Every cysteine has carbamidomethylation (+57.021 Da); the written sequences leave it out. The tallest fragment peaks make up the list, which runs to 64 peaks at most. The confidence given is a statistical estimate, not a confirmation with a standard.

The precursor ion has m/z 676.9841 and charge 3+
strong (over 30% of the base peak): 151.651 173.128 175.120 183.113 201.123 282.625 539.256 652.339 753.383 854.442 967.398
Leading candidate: VTEVSEEGENTTTISNYR
How sure: fairly confident
Other possibilities: none close
PTMs: none | Formula: C83H133N23O36 | Error: +1.0 ppm | Cleavages seen: 6 of 17 | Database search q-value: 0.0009 | Order not shown by the fragments: V1-T2, E3-T11, S15-Y17
Annotated peaks:
a2+: 173.128
y1+: 175.120
b2-H2O+: 183.113
b2+: 201.123
y4+: 539.256
y5+: 652.339
y6+: 753.383
y7+: 854.442

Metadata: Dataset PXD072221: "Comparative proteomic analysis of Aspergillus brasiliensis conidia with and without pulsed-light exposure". The sample was taken from Aspergillus brasiliensis CBS 101740. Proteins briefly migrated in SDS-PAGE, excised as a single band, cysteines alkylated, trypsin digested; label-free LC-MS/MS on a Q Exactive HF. Sample details: strain: CBS 101740; material: conidia; treatment: pulsed light; dose: 1.24 J/cm2. The protease here was trypsin. The mass spectrometer was Q Exactive HF.